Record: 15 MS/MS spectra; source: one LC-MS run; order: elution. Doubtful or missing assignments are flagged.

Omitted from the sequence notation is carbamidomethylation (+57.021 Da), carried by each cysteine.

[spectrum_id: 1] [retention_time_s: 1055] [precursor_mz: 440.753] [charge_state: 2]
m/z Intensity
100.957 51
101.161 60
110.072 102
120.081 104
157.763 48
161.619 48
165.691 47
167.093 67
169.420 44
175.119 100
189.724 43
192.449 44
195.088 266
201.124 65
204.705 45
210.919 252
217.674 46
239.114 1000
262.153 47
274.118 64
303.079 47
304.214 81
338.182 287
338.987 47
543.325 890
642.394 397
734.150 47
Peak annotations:
  175.12 y1 +R
  543.33 y5
  642.39 y6 +V
  239.11 b2 +TH
  338.18 b3 +V
  110.07 immonium H
ID: THVPTLGR - 0.55

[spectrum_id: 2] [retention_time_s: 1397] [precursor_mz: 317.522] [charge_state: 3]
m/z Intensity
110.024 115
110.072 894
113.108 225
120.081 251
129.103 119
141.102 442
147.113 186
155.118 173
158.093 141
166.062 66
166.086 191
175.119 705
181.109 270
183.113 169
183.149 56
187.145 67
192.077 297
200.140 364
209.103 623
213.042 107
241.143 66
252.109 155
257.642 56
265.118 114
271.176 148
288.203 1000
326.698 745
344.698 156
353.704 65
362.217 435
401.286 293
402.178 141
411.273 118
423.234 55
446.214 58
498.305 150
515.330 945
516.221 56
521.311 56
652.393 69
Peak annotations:
  175.12 y1 +R
  288.20 y2 +L
  401.29 y3 +I
  515.33 y4 +N
  652.39 y5 +H
  326.70 y5++
  362.22 y6++ +A
  158.09 y1-NH3
  498.31 y4-NH3
  353.70 y6-NH3++
  200.14 a2
  271.18 a3
  181.11 AH-CO internal
  209.10 AH internal
  252.11 HN internal
  110.07 immonium H
ID: NLAHNILR - 0.99
Chemical formula: C41H71N15O11 | Matched intensity: 68% | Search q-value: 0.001 | Protein match: Prolargin (PRELP, P51888)

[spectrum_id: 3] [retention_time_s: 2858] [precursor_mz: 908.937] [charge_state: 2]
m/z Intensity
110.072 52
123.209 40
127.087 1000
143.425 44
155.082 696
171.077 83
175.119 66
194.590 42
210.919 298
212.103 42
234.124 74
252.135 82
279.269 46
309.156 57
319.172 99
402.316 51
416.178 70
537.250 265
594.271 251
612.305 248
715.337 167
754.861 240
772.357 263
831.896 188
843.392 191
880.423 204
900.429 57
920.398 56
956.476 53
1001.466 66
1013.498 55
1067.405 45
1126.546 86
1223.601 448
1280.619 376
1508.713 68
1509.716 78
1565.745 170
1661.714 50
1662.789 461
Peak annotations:
  175.12 y1 +R
  319.17 y3 +SG
  715.34 y7
  772.36 y8 +G
  843.39 y9 +A
  956.48 y10 +L
  1013.50 y11 +G
  1126.55 y12 +P(+15.99)
  1223.60 y13 +P
  612.31 y13++
  1280.62 y14 +G
  1508.71 y16 +PM
  754.86 y16++
  1565.75 y17 +G
  1662.79 y18 +P
  831.90 y18++
  880.42 y19++ +P
  155.08 b2 +GP
  252.14 b3 +P
  309.16 b4 +G
  537.25 b6 +PM
  594.27 b7 +G
  234.12 b3-H2O
  127.09 a2
  900.43 precursor-NH3++
  171.08 P(+15.99)G internal
  1509.72 y16 iso1
ID: GPPGPMGPP(+15.99)GLAGPP(+15.99)GESGR - 0.70

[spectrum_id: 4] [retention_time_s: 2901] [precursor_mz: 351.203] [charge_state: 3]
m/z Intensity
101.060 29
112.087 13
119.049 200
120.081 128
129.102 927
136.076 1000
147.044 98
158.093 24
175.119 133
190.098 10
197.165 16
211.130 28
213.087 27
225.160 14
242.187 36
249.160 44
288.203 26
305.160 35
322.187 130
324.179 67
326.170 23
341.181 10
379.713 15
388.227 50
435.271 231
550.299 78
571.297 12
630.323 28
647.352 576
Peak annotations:
  175.12 y1 +R
  322.19 y2 +F
  435.27 y3 +L
  550.30 y4 +D
  647.35 y5 +P
  324.18 y5++
  388.23 y6++ +K
  158.09 y1-NH3
  305.16 y2-NH3
  630.32 y5-NH3
  379.71 y6-NH3++
  249.16 a2
  213.09 PD internal
  242.19 LK internal
  326.17 PDL internal
  341.18 KPD internal
  112.09 immonium R-NH3
  120.08 immonium F
  136.08 immonium Y
ID: YLKPDLFR - 0.99
Chemical formula: C51H78N12O12 | Matched intensity: 66% | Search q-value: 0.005 | Protein match: Sodium- and chloride-dependent betaine transporter (SLC6A12, P48065)

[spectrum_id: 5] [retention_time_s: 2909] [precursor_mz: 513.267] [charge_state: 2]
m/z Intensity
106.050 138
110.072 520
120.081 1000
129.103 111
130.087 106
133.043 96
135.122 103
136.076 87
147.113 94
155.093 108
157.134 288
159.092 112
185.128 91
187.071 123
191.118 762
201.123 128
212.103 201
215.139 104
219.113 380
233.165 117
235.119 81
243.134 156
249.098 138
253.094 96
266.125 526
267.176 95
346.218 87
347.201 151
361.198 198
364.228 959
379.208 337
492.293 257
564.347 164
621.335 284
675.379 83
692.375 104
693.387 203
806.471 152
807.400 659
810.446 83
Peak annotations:
  106.05 y1 +S
  266.13 b2 +HQ
  379.21 b3 +L
  492.29 b4 +L
  621.34 b5 +E
  692.38 b6 +A
  807.40 b7 +D
  201.12 y2-H2O
  249.10 b2-NH3
  361.20 b3-H2O
  110.07 immonium H
ID: HQLLEADIS - 0.99
Chemical formula: C44H72N12O16 | Matched intensity: 35% | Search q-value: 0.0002 | Protein match: Spectrin alpha chain, non-erythrocytic 1 (SPTAN1, Q13813)

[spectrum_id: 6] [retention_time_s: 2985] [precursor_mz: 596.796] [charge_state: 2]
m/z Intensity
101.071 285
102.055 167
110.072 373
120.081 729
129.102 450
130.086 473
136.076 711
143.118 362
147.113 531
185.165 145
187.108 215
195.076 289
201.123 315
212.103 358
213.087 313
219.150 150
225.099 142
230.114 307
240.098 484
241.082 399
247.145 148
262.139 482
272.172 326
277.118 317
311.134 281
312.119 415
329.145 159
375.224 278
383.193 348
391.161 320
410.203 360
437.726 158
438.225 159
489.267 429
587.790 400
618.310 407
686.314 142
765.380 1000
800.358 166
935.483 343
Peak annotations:
  147.11 y1 +K
  262.14 y2 +D
  375.22 y3 +L
  489.27 y4 +N
  618.31 y5 +E
  765.38 y6 +F
  383.19 y6++
  935.48 y8 +AV
  329.15 b3 +QEA
  129.10 y1-H2O
  130.09 y1-NH3
  240.10 b2-H2O
  241.08 b2-NH3
  311.13 b3-H2O
  312.12 b3-NH3
  410.20 b4-H2O
  686.31 b6-H2O
  800.36 b7-H2O
  101.07 a1
  230.11 a2
  587.79 precursor-H2O++
  219.15 VF-CO internal
  247.15 VF internal
  277.12 FE internal
  391.16 FEN internal
  102.06 immonium E
  120.08 immonium F
ID: QEAVFENLDK - 0.99
Chemical formula: C52H81N13O19 | Matched intensity: 72% | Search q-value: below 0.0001 | Protein match: Sulfide:quinone oxidoreductase, mitochondrial (SQOR, Q9Y6N5)

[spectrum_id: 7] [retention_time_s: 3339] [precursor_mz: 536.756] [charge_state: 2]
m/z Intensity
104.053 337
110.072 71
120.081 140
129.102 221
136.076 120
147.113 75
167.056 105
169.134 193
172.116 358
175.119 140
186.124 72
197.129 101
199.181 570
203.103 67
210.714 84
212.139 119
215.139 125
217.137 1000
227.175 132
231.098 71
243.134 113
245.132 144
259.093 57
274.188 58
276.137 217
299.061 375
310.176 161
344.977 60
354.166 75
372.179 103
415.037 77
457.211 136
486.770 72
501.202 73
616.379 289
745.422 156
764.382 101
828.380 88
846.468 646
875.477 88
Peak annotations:
  310.18 y2 +KY
  457.21 y3 +M(+15.99)
  828.38 y6 +EEI
  245.13 b2 +ML
  764.38 y6-CH4SO
  217.14 a2
  354.17 LEE-H2O internal
  372.18 LEE internal
  104.05 immonium M
  136.08 immonium Y
ID: MLEEIM(+15.99)KY - 0.35

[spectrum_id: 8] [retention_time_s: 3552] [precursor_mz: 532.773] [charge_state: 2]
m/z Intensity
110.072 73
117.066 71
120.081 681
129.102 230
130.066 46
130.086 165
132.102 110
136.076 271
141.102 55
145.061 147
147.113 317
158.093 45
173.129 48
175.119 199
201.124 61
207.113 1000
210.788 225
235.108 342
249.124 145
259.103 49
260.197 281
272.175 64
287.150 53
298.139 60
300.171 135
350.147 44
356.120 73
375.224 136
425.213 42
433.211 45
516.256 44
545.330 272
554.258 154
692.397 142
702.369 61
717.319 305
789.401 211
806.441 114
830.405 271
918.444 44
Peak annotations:
  147.11 y1 +K
  260.20 y2 +L
  375.22 y3 +D
  545.33 y5 +GL
  692.40 y6 +F
  806.44 y7 +N
  145.06 b2 +SG
  259.10 b3 +N
  129.10 y1-H2O
  130.09 y1-NH3
  356.12 b4-NH3
  117.07 a2
  433.21 FGLD internal
  120.08 immonium F
ID: SGNNFGLDLK - 0.99
Chemical formula: C46H73N13O16 | Matched intensity: 40% | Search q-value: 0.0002 | Protein match: Laminin subunit alpha-2 (LAMA2, P24043)

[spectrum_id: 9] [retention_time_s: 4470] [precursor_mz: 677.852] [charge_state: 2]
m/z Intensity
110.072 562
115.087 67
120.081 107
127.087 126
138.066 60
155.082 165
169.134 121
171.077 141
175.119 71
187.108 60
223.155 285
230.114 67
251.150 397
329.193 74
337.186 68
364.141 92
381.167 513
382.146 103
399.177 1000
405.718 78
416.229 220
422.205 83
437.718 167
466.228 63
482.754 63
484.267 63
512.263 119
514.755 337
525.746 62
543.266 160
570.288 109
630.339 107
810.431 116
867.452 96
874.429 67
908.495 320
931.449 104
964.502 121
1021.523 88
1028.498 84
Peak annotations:
  175.12 y1 +R
  329.19 y3 +GP
  630.34 y6 +GLM
  874.43 y8 +PM(+15.99)
  437.72 y8++
  931.45 y9 +G
  466.23 y9++
  1028.50 y10 +P
  514.76 y10++
  543.27 y11++ +G
  810.43 y8-CH4SO
  405.72 y8-CH4SO++
  867.45 y9-CH4SO
  964.50 y10-CH4SO
  482.75 y10-CH4SO++
  1021.52 y11-CH4SO
ID: VGLGPGPM(+15.99)GLMGPR - 0.75 or VGLGPGP(+15.99)MGLMGPR - 0.20
The site of the modification is ambiguous.
Protein match: Collagen alpha-2(I) chain (COL1A2, P08123)

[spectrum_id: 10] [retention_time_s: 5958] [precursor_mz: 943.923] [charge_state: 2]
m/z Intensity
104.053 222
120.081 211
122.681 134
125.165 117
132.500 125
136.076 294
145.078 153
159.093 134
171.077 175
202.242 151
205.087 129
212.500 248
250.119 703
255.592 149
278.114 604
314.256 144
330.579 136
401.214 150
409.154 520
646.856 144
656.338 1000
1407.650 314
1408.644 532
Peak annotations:
  401.21 y3 +PER
  656.34 y6 +PSA
  1407.65 y12
  278.11 b2 +NY
  409.15 b3 +M
  250.12 a2
  104.05 immonium M
  136.08 immonium Y
  1408.64 y12 iso1
ID: NYMAPYDNYVPSAPER - 0.90
Chemical formula: C84H119N21O27S | Matched intensity: 67% | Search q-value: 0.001 | Protein match: Platelet-derived growth factor receptor beta (PDGFRB, P09619)

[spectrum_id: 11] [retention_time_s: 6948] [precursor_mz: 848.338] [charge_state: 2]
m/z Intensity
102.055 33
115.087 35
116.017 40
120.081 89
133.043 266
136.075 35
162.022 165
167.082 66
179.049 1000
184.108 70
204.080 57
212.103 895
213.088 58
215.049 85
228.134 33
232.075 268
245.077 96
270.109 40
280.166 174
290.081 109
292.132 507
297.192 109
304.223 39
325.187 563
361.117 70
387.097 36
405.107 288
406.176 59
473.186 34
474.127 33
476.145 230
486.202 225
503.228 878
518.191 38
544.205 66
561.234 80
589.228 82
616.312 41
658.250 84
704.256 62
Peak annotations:
  179.05 y1 +C
  292.13 y2 +I
  406.18 y3 +N
  503.23 y4 +P
  616.31 y5 +L
  232.08 b2 +AC
  361.12 b3 +E
  476.15 b4 +D
  589.23 b5 +I
  704.26 b6 +D
  486.20 y4-NH3
  204.08 a2
  561.23 a5
  184.11 PN-CO internal
  212.10 PN internal
  228.13 NI internal
  245.08 ED internal
  290.08 CE internal
  325.19 LPN internal
  387.10 CED-H2O internal
  405.11 CED internal
  473.19 EDID internal
  518.19 CEDI internal
  102.06 immonium E
  133.04 immonium C(cam)
ID: ACEDIDECSLPNIC - 0.99
Chemical formula: C66H106N18O28S3 | Matched intensity: 84% | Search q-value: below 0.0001 | Protein match: Fibrillin-1 (FBN1, P35555)

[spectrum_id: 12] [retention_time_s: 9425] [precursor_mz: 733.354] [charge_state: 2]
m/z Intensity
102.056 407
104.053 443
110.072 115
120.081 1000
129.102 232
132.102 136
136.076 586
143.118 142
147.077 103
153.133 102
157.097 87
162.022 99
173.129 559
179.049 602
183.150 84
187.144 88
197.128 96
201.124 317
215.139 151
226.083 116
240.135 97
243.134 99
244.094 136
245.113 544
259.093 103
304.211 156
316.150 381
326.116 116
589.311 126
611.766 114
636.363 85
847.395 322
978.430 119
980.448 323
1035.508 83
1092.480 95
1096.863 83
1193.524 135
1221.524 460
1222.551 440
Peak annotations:
  132.10 y1 +L
  589.31 b5
  847.40 b7 +EE
  978.43 b8 +M
  1092.48 b9 +N
  1221.52 b10 +E
  1193.52 a10
  102.06 immonium E
  104.05 immonium M
  120.08 immonium F
ID: RGLFDEEMNEIL - 0.99
Chemical formula: C63H100N16O22S | Matched intensity: 34% | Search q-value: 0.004 | Protein match: Plectin (PLEC, Q15149)

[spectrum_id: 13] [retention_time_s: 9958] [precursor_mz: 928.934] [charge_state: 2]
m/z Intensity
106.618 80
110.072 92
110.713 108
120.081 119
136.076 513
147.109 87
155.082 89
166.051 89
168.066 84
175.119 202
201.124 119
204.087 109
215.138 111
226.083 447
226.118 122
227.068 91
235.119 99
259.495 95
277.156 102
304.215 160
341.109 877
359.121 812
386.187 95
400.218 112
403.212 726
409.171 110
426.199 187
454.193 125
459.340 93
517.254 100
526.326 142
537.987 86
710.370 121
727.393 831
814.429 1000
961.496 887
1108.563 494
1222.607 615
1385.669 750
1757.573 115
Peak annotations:
  175.12 y1 +R
  403.21 y3 +PM
  517.25 y4 +N
  727.39 y6 +PL
  814.43 y7 +S
  961.50 y8 +F
  1108.56 y9 +F
  1222.61 y10 +N
  1385.67 y11 +Y
  359.12 b3 +END
  386.19 y3-NH3
  710.37 y6-NH3
  226.08 b2-H2O
  227.07 b2-NH3
  341.11 b3-H2O
  454.19 b4-H2O
  277.16 IY internal
  120.08 immonium F
  136.08 immonium Y
ID: ENDIYNFFSPLNPMR - 0.99
Chemical formula: C84H121N21O25S | Matched intensity: 80% | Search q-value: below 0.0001 | Protein match: Heterogeneous nuclear ribonucleoprotein H2 (HNRNPH2, P55795)

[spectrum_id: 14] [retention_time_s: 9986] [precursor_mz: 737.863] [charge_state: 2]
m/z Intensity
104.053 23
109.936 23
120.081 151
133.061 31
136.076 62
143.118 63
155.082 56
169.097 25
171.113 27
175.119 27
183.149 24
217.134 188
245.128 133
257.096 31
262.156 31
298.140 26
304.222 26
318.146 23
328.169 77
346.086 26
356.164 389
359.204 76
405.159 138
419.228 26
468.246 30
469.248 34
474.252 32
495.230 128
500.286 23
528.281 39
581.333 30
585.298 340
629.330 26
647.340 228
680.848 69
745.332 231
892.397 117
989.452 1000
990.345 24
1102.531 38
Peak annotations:
  175.12 y1 +R
  359.20 y3 +SP
  585.30 y5 +PE
  745.33 y6 +C
  892.40 y7 +F
  989.45 y8 +P
  495.23 y8++
  1102.53 y9 +L
  217.13 PF-CO internal
  245.13 PF internal
  405.16 PFC internal
  120.08 immonium F
ID: CIVLPFCPESPR - 0.99
Chemical formula: C65H103N17O18S2 | Matched intensity: 63% | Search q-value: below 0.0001 | Protein match: Solute carrier family 2, facilitated glucose transporter member 1 (SLC2A1, P11166)

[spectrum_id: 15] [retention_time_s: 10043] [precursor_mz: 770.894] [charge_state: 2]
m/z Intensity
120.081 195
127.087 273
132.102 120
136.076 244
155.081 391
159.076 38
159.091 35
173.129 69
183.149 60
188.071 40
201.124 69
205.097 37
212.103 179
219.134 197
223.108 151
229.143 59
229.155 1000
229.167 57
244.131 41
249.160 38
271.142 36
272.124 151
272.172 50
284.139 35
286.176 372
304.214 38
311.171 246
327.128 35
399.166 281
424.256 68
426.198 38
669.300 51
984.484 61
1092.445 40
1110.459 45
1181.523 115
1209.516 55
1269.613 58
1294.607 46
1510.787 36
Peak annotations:
  132.10 y1 +L
  229.16 y2 +P
  286.18 y3 +G
  271.14 b3 +VGN
  669.30 b6 +PWD
  311.17 PNV internal
  327.13 DPN internal
  399.17 PWD internal
  424.26 PNVL internal
  426.20 DPNV internal
  136.08 immonium Y
  159.09 immonium W
ID: VGNPWDPNVLYGPL - 0.80

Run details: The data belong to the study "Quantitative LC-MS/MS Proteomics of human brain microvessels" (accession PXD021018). Species: Homo sapiens. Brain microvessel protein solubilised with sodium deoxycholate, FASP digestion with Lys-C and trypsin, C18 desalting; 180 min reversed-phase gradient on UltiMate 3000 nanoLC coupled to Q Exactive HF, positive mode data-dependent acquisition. The sample: material: brain microvessels; extract: tryptic peptides (FASP). Peptides were generated by digestion with trypsin. Fragmentation by HCD; spectra measured on Q Exactive HF.